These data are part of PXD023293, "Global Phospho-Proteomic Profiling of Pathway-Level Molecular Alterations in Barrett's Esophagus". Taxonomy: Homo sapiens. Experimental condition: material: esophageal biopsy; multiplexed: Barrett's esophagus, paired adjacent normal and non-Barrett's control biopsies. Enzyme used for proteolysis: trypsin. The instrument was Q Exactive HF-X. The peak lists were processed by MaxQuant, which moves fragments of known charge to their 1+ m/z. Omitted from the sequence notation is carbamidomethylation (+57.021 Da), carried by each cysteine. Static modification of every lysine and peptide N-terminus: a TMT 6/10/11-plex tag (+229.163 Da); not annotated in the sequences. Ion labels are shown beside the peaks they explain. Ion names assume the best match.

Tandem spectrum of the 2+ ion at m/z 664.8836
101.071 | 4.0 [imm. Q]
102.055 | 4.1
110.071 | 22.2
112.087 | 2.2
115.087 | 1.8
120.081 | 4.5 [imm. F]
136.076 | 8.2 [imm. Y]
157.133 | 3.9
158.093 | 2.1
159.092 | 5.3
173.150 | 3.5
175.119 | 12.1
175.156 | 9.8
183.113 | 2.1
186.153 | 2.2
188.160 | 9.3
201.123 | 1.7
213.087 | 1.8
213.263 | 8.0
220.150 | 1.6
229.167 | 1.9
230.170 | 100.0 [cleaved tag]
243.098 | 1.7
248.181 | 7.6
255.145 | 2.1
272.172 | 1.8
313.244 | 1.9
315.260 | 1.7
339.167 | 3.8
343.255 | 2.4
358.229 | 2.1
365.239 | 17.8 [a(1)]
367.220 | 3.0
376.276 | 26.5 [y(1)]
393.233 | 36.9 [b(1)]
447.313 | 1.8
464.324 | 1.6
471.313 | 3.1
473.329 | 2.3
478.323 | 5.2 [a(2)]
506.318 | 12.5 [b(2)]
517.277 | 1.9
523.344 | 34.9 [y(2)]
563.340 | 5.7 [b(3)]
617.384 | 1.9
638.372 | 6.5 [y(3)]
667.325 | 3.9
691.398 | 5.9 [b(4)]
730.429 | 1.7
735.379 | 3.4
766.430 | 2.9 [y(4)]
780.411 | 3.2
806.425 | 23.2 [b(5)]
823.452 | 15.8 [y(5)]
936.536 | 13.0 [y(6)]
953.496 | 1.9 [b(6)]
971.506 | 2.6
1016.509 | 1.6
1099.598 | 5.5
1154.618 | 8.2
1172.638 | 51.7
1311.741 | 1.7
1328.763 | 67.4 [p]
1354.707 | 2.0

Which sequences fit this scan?
YLGQDFK (almost certain, 99%)

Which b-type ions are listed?
b1, b2, b3, b4, b5 and b6.

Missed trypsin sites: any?
There are none.

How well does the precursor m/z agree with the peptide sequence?
Error in ppm: -1.2 (calculated m/z 664.8844).